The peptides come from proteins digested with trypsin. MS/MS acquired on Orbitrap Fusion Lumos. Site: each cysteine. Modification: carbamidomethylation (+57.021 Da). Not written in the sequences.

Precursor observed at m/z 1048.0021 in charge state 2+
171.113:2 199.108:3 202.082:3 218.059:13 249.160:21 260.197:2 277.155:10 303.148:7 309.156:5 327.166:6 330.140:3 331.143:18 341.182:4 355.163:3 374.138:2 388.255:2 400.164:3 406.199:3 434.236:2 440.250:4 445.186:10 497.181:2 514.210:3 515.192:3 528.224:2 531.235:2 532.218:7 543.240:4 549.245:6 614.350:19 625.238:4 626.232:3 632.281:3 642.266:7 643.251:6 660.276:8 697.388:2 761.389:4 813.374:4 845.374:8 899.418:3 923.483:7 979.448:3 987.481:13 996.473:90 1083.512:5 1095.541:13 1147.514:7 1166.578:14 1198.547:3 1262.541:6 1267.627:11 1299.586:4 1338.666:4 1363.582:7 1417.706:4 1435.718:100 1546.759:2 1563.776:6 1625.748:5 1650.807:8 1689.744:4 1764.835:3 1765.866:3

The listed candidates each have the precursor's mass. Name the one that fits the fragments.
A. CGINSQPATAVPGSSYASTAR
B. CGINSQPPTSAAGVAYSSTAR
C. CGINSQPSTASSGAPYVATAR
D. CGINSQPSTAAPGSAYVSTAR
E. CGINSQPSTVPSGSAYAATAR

A

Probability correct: 0.99
Ion assignments:
ion	m/z
int GI	171.113
int NS	202.082
b2+	218.059
a3+	303.148
int NSQ	330.140
b3+	331.143
int PATA	341.182
y4+	434.236
int PATAV	440.250
b4+	445.186
b5-H2O+	514.210
b5-NH3+	515.192
b5+	532.218
a6+	632.281
b6-H2O+	642.266
b6-NH3+	643.251
b6+	660.276
y9+	899.418
y10-NH3+	979.448
y10+	996.473
y11+	1095.541
y12+	1166.578
y13+	1267.627
y14+	1338.666
y15-H2O+	1417.706
y15+	1435.718
y16-NH3+	1546.759
y16+	1563.776
y17+	1650.807
y18+	1764.835
Probable co-eluting peptide: YIEPTQTDCPEM[Oxidation]PEQLK (2+, m/z 1047.97): y2+ 260.197, b2+ 277.155, y3+ 388.255, b3+ 406.199, y5+ 614.350, y6+ 761.389, y8+ 987.481, y9+ 1147.514, y10+ 1262.541, y11+ 1363.582, y14+ 1689.744